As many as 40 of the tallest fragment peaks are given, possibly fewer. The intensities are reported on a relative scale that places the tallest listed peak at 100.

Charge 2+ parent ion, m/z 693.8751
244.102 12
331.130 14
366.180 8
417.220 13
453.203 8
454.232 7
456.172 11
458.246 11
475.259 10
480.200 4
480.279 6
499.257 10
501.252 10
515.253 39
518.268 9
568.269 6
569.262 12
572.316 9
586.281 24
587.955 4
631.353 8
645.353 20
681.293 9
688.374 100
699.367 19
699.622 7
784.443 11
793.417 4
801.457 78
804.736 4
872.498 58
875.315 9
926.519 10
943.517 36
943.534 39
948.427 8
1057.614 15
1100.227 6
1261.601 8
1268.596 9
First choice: SDQLAAIGITNQR, probability 0.70; SDQIAAIGITNQR, probability 0.25
The sequence fits with Ile and with Leu.
Measured neutral mass: 1385.736 Da
What each peak is, assuming the first:
- y3, 417.220
- y4, 518.268
- b6-H2O, 568.269
- b6-NH3, 569.262
- b6, 586.281
- y5, 631.353
- y6, 688.374
- b7, 699.367
- y7, 801.457
- y8, 872.498
- y9, 943.534

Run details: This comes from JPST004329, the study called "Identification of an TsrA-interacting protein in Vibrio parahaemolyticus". Conditions of this sample: organism: Vibrio parahaemolyticus; strain: RIMD2210633. Enzymatic digestion was performed using trypsin.